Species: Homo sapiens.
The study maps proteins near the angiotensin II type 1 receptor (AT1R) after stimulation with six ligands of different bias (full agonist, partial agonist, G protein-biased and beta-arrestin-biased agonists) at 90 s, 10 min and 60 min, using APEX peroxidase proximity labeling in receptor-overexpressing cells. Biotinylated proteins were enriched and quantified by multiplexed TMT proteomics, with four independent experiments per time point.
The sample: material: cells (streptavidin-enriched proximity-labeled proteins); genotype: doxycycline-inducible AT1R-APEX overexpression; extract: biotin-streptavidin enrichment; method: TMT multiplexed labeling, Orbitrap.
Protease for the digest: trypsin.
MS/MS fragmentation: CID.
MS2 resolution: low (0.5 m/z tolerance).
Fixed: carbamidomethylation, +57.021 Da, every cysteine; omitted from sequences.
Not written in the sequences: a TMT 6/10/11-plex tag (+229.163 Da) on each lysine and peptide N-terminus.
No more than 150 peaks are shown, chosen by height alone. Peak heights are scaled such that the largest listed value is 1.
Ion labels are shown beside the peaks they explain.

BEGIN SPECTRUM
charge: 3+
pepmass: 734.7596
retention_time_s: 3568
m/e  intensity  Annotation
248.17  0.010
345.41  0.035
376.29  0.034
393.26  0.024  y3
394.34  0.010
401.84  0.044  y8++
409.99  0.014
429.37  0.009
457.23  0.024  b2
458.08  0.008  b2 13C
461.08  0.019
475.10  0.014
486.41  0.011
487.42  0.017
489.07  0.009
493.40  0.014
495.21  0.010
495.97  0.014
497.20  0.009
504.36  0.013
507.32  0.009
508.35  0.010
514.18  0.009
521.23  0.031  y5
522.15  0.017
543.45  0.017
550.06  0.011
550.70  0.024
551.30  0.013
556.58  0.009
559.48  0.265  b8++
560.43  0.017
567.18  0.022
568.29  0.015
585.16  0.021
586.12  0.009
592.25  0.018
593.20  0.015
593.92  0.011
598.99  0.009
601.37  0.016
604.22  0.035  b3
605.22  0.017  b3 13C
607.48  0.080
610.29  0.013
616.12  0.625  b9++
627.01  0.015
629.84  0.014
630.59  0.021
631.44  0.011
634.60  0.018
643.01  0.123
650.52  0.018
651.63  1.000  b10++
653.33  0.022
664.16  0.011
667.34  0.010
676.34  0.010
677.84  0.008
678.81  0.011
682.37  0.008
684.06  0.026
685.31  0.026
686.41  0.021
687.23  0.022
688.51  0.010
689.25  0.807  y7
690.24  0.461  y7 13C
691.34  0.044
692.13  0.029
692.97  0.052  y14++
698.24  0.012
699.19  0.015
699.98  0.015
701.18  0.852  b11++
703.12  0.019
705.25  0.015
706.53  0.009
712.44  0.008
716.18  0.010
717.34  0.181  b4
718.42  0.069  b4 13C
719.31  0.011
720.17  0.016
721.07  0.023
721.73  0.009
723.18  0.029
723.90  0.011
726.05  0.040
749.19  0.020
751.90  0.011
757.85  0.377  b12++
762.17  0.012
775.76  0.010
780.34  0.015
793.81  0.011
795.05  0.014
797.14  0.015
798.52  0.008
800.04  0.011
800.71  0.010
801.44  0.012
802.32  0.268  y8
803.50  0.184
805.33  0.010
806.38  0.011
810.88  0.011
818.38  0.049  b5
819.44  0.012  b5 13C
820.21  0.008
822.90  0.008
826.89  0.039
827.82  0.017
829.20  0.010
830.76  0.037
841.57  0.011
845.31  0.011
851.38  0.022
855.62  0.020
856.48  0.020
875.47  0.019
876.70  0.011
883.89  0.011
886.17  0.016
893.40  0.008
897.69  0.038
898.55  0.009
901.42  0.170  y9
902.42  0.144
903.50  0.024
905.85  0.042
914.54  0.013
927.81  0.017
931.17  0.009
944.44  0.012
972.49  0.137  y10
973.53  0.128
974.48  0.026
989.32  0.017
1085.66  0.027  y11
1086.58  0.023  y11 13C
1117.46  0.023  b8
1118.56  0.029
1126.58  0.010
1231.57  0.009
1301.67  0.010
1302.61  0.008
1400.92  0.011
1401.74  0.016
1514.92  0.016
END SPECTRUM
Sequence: NLFLTGNQLAVLPAGAFAR 99%
Mods: only the fixed ones; Formula: C99[13C]4H165N26[15N]O26; Calculated mass: 2201.2524 Da; Error: +2.1 ppm; Protein match: Trophoblast glycoprotein (TPBG, Q13641); Species: Homo sapiens